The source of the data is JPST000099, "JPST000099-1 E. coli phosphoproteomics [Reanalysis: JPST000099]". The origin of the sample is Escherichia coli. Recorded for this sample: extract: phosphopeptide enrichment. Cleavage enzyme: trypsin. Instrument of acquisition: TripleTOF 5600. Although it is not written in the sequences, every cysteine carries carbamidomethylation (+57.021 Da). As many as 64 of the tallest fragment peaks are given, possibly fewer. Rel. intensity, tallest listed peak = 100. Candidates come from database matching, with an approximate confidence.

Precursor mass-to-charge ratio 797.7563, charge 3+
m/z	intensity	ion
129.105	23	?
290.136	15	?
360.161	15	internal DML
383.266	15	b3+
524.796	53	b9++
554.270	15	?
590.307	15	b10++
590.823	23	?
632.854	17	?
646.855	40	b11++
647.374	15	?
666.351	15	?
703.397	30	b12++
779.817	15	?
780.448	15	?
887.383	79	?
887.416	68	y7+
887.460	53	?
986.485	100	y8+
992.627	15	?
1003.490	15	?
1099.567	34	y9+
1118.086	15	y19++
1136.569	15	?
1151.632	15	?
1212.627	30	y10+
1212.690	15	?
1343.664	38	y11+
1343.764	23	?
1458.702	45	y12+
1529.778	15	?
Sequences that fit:
1. (me2)-QLINTVHVDMLIVPLRDEEE [weak, 40%]
2. none of these [weak, 60%]